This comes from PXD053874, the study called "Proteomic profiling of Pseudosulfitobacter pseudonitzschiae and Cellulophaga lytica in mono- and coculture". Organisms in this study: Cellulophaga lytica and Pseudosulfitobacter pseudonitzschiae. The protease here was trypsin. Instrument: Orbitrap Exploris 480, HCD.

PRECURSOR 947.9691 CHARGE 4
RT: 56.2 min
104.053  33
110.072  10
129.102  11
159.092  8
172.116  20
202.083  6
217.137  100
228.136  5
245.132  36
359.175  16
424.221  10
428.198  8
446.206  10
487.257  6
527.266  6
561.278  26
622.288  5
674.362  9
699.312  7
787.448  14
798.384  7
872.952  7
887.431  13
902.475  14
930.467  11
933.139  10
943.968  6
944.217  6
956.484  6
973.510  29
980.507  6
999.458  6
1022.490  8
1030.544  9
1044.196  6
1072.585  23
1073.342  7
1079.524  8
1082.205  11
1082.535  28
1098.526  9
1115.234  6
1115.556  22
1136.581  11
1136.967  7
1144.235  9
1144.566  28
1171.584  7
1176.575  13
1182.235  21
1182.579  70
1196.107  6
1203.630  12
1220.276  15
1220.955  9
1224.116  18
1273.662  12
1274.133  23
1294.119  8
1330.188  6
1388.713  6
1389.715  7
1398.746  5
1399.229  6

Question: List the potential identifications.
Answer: MLNSVDDFAHLVGGSWTVDKDLNAMVADLIHNYK (almost certain)

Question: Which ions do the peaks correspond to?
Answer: imm(M) 104.053 | imm(H) 110.072 | y1-H2O 129.102 | imm(W) 159.092 | internal NS 202.083 | a2 217.137 | internal LN 228.136 | b2 245.132 | b3 359.175 | y3 424.221 | b4-H2O 428.198 | b4 446.206 | y8++ 487.257 | b5-H2O 527.266 | y4 561.278 | b11++ 622.288 | y5 674.362 | y6 787.448 | y15++ 872.952 | y7 902.475 | y16++ 930.467 | y26+++ 956.484 | y8 973.510 | y18++ 1030.544 | y9 1072.585 | y29+++ 1082.205 | y29+++ isotope 1082.535 | y30+++ 1115.234 | y31+++ 1144.235 | y31+++ isotope 1144.566 | y32+++ 1182.235 | y32+++ isotope 1182.579 | y10 1203.630 | y22++ 1224.116 | y23++ 1273.662 | y24++ 1330.188 | y12 1388.713 | y25-H2O++ 1389.715